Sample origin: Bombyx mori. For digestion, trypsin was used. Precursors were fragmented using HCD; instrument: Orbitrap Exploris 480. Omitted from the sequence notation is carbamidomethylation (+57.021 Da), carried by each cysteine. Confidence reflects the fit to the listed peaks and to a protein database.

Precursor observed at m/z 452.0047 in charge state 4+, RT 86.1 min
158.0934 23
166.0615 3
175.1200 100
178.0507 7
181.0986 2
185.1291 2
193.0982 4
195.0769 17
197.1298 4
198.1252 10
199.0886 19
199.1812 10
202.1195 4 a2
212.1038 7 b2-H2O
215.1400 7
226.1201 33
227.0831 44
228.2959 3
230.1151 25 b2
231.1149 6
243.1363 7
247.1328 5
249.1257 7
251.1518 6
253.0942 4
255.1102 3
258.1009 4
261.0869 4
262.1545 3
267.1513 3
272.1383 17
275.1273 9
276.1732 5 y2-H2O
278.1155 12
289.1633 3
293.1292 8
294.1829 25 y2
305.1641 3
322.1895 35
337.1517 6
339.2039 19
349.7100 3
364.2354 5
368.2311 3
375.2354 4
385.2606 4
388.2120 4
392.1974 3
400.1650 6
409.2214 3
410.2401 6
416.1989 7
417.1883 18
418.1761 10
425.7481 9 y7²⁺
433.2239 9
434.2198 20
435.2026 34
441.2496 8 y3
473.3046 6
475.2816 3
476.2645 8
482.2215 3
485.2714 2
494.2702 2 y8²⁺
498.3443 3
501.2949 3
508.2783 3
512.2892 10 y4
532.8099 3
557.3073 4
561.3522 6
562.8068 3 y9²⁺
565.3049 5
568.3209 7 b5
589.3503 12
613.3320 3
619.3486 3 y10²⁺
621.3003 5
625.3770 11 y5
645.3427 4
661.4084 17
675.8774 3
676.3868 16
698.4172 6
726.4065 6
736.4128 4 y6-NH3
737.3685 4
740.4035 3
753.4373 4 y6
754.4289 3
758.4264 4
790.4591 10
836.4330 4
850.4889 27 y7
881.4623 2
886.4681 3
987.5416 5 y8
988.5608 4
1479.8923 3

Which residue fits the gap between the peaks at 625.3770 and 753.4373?
Delta = 128.0603; match: glutamine (Q) (residue mass 128.0586).

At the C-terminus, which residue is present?
Lysine (K).

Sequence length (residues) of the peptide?
Residues: 15.

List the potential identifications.
- TQPQLLHHPQLAFFK | 0.99

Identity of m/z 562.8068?
The ion observed at m/z 562.8068 is y9²⁺. It represents the last 9 residues (HHPQLAFFK), charge 2+.

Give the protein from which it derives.
STI1 domain-containing protein (101742938, A0A8R2AL80), residues 22 to 36.

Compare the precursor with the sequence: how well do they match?
Theory gives m/z 452.0019; the error is then +6.2 ppm.

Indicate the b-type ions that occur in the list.
b2 and b5.